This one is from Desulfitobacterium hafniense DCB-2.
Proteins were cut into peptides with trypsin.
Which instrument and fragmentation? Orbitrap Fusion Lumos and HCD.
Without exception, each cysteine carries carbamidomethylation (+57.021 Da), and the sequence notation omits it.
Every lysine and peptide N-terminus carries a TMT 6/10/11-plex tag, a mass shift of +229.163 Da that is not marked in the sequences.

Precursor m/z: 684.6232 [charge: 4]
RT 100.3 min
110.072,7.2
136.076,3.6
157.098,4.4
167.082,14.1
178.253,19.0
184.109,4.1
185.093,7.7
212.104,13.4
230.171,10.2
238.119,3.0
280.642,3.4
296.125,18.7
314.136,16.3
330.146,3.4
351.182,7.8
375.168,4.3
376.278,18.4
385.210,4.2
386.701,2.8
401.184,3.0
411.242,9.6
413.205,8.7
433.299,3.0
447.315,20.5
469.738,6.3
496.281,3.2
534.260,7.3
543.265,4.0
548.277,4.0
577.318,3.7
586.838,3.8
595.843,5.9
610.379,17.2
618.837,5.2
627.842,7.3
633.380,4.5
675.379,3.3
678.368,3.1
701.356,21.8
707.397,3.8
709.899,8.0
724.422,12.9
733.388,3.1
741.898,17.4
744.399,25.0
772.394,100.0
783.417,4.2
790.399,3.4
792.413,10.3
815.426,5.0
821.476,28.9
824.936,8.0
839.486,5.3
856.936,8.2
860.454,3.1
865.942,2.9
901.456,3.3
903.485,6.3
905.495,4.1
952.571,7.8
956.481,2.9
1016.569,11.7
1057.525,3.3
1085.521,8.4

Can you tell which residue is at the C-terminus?
Residue: lysine (K).

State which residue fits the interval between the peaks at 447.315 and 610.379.
Measured gap 163.064 versus residue mass 163.063: a match to tyrosine (Y).

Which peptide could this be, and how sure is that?
M[Oxidation]INEGLLHTIDM[Oxidation]TAIPNYAK
Confidence: 99%
Other candidates: nothing close

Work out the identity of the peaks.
{"H immonium": 110.07, "Y immonium": 136.08, "internal-PN-CO": 184.11, "internal-PN": 212.10, "intact tag": 230.17, "internal-PNY": 375.17, "y1": 376.28, "y5²⁺": 411.24, "y2": 447.32, "b8²⁺": 577.32, "y3": 610.38, "b9-H2O²⁺": 618.84, "b9²⁺": 627.84, "b10-H2O²⁺": 675.38, "y4-NH3": 707.40, "y4": 724.42, "b11²⁺": 741.90, "b5-H2O": 772.39, "y12-NH3²⁺": 783.42, "b5": 790.40, "y5": 821.48, "b6-CH4SO": 839.49, "b13-H2O²⁺": 856.94, "y13²⁺": 860.45, "b13²⁺": 865.94, "b14²⁺": 901.46, "b6": 903.49, "b7-CH4SO": 952.57, "b7": 1016.57}

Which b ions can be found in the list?
b5, b6, b7, b8, b9, b11, b13 and b14.

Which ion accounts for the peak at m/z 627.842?
You are looking at b9²⁺ at m/z 627.842, which corresponds to the first 9 residues (MINEGLLHT), charge 2+.